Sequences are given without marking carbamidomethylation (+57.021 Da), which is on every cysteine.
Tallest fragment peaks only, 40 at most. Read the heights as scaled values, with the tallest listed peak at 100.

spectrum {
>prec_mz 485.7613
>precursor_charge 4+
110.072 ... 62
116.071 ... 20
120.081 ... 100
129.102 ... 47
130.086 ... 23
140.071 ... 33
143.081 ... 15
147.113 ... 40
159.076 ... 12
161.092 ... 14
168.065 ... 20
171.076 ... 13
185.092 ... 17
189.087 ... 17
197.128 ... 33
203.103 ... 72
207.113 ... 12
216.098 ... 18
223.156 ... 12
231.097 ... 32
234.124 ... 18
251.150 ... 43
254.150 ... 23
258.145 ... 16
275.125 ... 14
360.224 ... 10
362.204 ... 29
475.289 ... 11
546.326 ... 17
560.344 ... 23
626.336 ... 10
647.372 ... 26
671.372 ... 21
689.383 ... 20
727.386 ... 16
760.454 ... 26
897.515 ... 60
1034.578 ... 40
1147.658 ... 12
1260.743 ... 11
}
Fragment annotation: y1+ +K (147.113); y3+ +SQ (362.204); y4+ +L (475.289); y5+ +A (546.326); y6+ +T (647.372); y7+ +L (760.454); y8+ +H (897.515); y9+ +H (1034.578); y10+ +L (1147.658); y11+ +L (1260.743); b2+ +TE (231.097); y1-H2O+ (129.102); y1-NH3+ (130.086); y2-NH3+ (258.145); a2+ (203.103); int(ST-CO) (161.092); int(ST-H2O) (171.076); int(ST) (189.087); int(TN) (216.098); int(LH-CO) (223.156); int(LH) (251.150); int(HH) (275.125); immonium H (110.072); immonium F (120.081)
Ranking:
  TESTNFLLHHLTALSQK, near certain, 99%
Modified residues: none; Calculated monoisotopic mass: 1939.0163 Da; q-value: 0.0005; Order not fixed by the main ion series: T1-E2, S3-F6, S15-Q16

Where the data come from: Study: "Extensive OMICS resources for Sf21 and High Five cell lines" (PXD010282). The study's record names Spodoptera frugiperda and Trichoplusia ni. Sample conditions: strain: Sf21; material: cells; extract: tryptic peptides, high pH reversed-phase prefractionated; method: MaxQuant Andromeda peak list, HCD FTMS. The digesting enzyme was trypsin. Where isotope peaks gave a fragment's charge, it was converted to its singly charged m/z.